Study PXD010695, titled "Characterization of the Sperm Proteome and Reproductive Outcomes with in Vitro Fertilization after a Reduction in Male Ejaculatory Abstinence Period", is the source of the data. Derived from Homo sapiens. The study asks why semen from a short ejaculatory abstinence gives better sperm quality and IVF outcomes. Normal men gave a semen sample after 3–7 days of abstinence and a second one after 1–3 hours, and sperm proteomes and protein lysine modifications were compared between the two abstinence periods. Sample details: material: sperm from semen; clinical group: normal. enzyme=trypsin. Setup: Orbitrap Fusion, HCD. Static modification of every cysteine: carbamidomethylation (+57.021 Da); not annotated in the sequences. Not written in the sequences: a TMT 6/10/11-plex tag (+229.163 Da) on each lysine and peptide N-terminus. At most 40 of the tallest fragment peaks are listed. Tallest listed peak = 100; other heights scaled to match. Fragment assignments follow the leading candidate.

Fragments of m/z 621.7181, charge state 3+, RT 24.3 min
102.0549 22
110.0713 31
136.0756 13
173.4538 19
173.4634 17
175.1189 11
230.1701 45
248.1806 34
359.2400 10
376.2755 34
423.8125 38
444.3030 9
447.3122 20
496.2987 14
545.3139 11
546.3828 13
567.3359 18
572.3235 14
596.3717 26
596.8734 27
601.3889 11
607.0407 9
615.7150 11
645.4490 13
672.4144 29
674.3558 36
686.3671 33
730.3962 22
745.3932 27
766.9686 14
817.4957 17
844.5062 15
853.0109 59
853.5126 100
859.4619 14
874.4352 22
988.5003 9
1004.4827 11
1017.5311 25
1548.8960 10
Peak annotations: [(376.2755, "y1 +K"), (423.8125, "y3²⁺ +KL"), (596.3717, "y6²⁺ +TED"), (766.9686, "y9²⁺ +LLD"), (444.3030, "b2 +TL"), (672.4144, "b4 +LD"), (1017.5311, "b7 +TED"), (615.7150, "p-H2O³⁺"), (102.0549, "imm E"), (230.1701, "cleaved tag"), (596.8734, "y6²⁺ iso1")]
Proposed peptides:
1) TLLDTEDKLK (0.99)
Modifications: only the fixed ones | Formula: C75[13C]12H150N15[15N]3O25 | Monoisotopic mass: 1862.1333 Da | Precursor mass error: -0.5 ppm | Backbone bonds with an ion: 5 of 9 | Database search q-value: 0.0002 | Source protein: CAP-Gly domain-containing linker protein 1 (CLIP1, P30622) | Location: 1050-1059 | Precursor neutral mass: 1862.132 Da | Order taken from the database: L3-D4, T5-D7, K8-L9